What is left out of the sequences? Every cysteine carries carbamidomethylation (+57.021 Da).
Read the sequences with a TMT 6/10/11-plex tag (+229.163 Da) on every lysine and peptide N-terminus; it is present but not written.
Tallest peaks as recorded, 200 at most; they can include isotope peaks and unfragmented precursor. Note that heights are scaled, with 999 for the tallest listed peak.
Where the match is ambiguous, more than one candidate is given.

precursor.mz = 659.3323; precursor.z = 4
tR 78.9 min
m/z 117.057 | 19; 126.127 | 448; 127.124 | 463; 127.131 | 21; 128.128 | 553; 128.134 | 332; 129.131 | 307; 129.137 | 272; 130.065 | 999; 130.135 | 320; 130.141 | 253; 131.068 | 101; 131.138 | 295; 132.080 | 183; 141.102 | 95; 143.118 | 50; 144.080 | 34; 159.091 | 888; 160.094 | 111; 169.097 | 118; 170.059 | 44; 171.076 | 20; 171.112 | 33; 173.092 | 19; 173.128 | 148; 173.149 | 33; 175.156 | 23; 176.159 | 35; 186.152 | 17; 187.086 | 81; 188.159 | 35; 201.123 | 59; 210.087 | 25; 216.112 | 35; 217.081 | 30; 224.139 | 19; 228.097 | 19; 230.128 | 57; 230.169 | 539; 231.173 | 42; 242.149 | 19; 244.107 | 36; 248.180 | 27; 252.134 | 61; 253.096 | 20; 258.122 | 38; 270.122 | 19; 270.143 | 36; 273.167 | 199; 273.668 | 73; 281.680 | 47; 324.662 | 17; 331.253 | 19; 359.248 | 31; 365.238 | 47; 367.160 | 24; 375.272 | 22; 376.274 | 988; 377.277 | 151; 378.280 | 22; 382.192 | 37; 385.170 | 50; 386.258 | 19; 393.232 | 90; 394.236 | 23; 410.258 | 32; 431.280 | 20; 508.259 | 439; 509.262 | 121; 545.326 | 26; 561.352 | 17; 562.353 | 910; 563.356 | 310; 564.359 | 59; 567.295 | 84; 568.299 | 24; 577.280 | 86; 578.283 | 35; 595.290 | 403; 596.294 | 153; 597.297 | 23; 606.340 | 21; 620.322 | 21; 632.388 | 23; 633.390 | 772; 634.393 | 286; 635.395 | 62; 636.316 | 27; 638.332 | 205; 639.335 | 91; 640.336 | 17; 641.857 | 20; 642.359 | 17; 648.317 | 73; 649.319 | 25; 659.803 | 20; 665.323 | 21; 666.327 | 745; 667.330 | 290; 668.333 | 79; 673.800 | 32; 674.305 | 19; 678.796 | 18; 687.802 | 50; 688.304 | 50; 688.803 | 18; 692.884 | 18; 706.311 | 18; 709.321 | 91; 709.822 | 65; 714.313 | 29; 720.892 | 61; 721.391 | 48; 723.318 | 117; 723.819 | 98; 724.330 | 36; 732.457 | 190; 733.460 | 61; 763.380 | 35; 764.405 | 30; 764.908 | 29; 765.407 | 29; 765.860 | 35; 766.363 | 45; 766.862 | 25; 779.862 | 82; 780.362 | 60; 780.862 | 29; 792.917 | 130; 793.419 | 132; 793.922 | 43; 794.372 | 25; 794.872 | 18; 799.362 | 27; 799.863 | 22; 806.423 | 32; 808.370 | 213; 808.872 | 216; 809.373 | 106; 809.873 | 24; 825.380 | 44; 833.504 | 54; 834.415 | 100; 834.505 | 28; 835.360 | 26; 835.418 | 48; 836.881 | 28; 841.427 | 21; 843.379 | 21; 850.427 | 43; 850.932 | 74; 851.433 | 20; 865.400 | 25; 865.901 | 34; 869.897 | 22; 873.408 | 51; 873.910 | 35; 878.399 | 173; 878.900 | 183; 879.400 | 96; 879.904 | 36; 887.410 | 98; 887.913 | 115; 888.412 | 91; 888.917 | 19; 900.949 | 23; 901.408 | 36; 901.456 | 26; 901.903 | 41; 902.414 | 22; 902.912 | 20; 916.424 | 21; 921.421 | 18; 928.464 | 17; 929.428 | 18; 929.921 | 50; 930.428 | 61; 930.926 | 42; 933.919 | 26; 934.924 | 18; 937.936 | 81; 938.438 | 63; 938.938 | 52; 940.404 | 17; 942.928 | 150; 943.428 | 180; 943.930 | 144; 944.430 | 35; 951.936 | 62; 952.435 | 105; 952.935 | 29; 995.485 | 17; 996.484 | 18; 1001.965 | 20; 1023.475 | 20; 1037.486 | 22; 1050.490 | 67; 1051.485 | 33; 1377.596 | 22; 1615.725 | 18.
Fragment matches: -
Likeliest peptide: unassigned
Precursor neutral mass: 2633.300 Da

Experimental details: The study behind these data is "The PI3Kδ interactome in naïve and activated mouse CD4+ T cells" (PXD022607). Sample species: Mus musculus. Proteins were subjected to digestion with trypsin. Instrument used: Q Exactive Plus. Fragmentation used: HCD.